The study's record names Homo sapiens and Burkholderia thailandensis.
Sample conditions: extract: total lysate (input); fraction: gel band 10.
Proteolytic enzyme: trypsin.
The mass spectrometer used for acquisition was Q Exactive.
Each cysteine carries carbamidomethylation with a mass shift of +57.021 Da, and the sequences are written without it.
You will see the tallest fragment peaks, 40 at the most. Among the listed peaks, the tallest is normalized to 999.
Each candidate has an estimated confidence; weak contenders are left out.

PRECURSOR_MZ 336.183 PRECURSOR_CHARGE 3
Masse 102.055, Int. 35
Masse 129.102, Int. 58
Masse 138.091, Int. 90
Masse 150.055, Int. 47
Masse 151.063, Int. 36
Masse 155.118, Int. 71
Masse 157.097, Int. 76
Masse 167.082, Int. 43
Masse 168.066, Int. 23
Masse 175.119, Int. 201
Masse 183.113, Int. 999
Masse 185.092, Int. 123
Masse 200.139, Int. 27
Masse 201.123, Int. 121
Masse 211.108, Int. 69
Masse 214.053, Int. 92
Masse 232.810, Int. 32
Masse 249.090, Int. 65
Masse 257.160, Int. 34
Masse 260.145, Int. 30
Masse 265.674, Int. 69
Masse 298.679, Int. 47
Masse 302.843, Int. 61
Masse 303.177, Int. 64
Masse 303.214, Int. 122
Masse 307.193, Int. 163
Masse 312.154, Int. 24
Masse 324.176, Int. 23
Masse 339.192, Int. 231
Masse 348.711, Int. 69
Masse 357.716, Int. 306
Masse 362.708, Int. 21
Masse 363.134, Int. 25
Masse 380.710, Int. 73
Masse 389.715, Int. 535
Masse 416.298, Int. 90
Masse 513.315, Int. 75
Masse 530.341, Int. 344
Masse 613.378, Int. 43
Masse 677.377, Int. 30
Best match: EVTM(ox)NIKR
Posterior probability: 0.99
Modified residues: oxidation on M4
Molecular formula: C41H75N13O14S
Share of listed intensity explained: 58%
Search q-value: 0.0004
Source protein: Small ribosomal subunit protein uS13 (rpsM, Q2SU50)
Position in protein: 72-79
Precursor neutral mass: 1005.527 Da
Annotated peaks:
Masse 102.055, Int. 35 [a1]
Masse 129.102, Int. 58 [unassigned]
Masse 138.091, Int. 90 [unassigned]
Masse 150.055, Int. 47 [unassigned]
Masse 151.063, Int. 36 [unassigned]
Masse 155.118, Int. 71 [unassigned]
Masse 157.097, Int. 76 [unassigned]
Masse 167.082, Int. 43 [unassigned]
Masse 168.066, Int. 23 [unassigned]
Masse 175.119, Int. 201 [y1]
Masse 183.113, Int. 999 [unassigned]
Masse 185.092, Int. 123 [unassigned]
Masse 200.139, Int. 27 [y3-17^2+]
Masse 201.123, Int. 121 [a2]
Masse 211.108, Int. 69 [b2-18]
Masse 214.053, Int. 92 [unassigned]
Masse 232.810, Int. 32 [unassigned]
Masse 249.090, Int. 65 [internal TM(ox)]
Masse 257.160, Int. 34 [y4-17^2+]
Masse 260.145, Int. 30 [y6^3+]
Masse 265.674, Int. 69 [y4^2+]
Masse 298.679, Int. 47 [unassigned]
Masse 302.843, Int. 61 [unassigned]
Masse 303.177, Int. 64 [unassigned]
Masse 303.214, Int. 122 [y2]
Masse 307.193, Int. 163 [y5-64^2+]
Masse 312.154, Int. 24 [b3-18]
Masse 324.176, Int. 23 [unassigned]
Masse 339.192, Int. 231 [y5^2+]
Masse 348.711, Int. 69 [unassigned]
Masse 357.716, Int. 306 [y6-64^2+]
Masse 362.708, Int. 21 [unassigned]
Masse 363.134, Int. 25 [internal TM(ox)N]
Masse 380.710, Int. 73 [y6-18^2+]
Masse 389.715, Int. 535 [y6^2+]
Masse 416.298, Int. 90 [y3]
Masse 513.315, Int. 75 [y4-17]
Masse 530.341, Int. 344 [y4]
Masse 613.378, Int. 43 [y5-64]
Masse 677.377, Int. 30 [y5]